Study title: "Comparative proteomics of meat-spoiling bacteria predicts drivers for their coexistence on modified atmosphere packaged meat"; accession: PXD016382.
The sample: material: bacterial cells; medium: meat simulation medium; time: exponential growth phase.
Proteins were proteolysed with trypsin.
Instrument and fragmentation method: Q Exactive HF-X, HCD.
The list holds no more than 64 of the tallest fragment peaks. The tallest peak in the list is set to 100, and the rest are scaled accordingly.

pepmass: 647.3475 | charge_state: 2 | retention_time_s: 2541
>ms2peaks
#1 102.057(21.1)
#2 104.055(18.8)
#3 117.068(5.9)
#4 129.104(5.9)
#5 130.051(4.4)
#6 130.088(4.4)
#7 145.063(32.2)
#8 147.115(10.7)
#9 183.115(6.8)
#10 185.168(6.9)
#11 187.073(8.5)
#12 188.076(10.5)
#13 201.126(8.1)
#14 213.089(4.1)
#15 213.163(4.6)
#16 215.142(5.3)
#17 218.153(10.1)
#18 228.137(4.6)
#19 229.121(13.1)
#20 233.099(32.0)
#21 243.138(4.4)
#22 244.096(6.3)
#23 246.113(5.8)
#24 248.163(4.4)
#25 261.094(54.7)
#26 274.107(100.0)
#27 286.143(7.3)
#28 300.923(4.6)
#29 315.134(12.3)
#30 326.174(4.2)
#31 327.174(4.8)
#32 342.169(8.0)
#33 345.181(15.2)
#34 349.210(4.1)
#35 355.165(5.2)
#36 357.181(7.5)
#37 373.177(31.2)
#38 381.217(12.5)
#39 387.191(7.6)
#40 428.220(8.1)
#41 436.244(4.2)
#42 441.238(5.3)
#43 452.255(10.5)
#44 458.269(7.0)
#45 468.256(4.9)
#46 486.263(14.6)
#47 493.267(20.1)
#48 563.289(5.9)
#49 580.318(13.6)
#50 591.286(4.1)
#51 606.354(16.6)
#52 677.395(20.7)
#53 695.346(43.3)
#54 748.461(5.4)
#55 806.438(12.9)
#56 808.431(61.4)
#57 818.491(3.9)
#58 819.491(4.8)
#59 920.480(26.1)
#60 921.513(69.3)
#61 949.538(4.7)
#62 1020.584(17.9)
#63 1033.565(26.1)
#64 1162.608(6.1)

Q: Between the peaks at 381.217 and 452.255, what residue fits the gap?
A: Measured gap 71.038 versus residue mass 71.037: a match to alanine (A).

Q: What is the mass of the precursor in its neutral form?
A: Subtract 1.00728 from the m/z and multiply the result by 2: 1292.680 Da.

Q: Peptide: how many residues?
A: Its length is 12 residues.

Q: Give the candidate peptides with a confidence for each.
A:
* SGEVLIDQAYAK, 99%

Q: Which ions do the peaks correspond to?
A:
E immonium 102.057
a2 117.068
y1-H2O 129.104
y1-NH3 130.088
b2 145.063
y1 147.115
int. VL-CO 185.168
int. GE 187.073
y2-NH3 201.126
int. VL 213.163
y2 218.153
int. EV 229.121
int. DQ 244.096
a3 246.113
b3 274.107
int. GEV 286.143
int. DQA 315.134
a4 345.181
b4-H2O 355.165
int. IDQ 357.181
b4 373.177
y3 381.217
int. IDQA 428.220
y4 452.255
a5 458.269
b5-H2O 468.256
b5 486.263
y5-NH3 563.289
y5 580.318
y6 695.346
y7 808.431
y8 921.513
y9 1020.584